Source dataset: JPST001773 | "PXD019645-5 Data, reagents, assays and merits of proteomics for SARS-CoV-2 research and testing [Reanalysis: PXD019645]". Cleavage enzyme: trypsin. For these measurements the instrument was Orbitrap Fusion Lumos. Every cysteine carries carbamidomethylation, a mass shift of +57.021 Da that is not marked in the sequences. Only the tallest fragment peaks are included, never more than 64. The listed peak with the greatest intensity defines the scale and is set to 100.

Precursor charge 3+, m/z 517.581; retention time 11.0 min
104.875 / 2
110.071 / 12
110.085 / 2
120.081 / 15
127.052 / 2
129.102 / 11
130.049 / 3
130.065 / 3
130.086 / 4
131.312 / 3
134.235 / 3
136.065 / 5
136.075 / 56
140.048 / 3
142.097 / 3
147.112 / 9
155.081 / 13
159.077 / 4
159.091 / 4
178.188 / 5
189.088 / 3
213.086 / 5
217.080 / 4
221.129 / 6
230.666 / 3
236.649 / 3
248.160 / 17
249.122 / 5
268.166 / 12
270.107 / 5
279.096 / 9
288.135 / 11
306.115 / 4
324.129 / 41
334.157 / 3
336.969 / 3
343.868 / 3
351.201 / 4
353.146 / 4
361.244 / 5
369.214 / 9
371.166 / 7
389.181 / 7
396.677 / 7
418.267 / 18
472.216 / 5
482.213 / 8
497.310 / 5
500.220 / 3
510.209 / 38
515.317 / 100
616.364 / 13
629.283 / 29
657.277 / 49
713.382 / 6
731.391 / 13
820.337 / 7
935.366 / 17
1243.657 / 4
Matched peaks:
- 110.07: immonium H
- 120.08: immonium F
- 129.10: y1-H2O
- 130.09: y1-NH3
- 136.08: immonium Y
- 147.11: y1
- 155.08: int(PG)
- 159.08: a2
- 159.09: immonium W
- 189.09: int(DT-CO)
- 217.08: int(DT)
- 248.16: y2
- 268.17: int(PGI)
- 279.10: int(YD)
- 306.12: b3-H2O
- 324.13: b3
- 334.16: int(WF)
- 361.24: y3
- 369.21: int(TPGI)
- 418.27: y4
- 482.21: a4
- 497.31: y5-H2O
- 510.21: b4
- 515.32: y5
- 616.36: y6
- 629.28: a5
- 657.28: b5
- 713.38: y7-H2O
- 731.39: y7
- 820.34: b6
- 935.37: b7
Best hit: DAHWFYDTPGITK
Posterior probability: 99%
Elemental formula: C73H99N17O21
Matched intensity: 82%
Bond coverage: 10 of 12
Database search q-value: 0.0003